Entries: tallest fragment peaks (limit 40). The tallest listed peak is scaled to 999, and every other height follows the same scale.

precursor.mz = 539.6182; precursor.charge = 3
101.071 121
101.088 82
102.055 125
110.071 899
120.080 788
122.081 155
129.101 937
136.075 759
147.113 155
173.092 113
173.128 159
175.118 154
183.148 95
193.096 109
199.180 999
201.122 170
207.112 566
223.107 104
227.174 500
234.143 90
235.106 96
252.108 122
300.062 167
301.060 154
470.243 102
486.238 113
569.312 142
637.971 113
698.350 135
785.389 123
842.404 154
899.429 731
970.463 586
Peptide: LILSGYAGGSEVSHAR
Estimated probability: 99%
Modifications: none
Chemical formula: C70H113N21O23
Precursor error: +0.6 ppm
Bonds covered: 9 of 15
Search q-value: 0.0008
Protein match: Envelope biogenesis factor ElyC (VC_1718, Q9KRC4)
Position in protein: 133-148
Fragment matches: 102.055 [imm. E], 110.071 [imm. H], 136.075 [imm. Y], 173.128 [int LS-CO], 175.118 [y1], 199.180 [a2], 201.122 [int LS], 207.112 [int YA-CO], 227.174 [b2], 235.106 [int YA], 470.243 [y4], 569.312 [y5], 698.350 [y6], 785.389 [y7], 842.404 [y8], 899.429 [y9], 970.463 [y10]

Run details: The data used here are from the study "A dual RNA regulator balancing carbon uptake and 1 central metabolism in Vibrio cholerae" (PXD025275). Origin (species): Vibrio cholerae O1 biovar El Tor str. N16961. Experimental condition: material: cell lysate immunoprecipitate; genotype: wild type with SPA-tagged vcdP over-expression plasmid; treatment: anti-FLAG pull-down; medium: LB; time: mid-log phase. Protease for the digest: trypsin. How were the spectra acquired? On Q Exactive Plus, using HCD.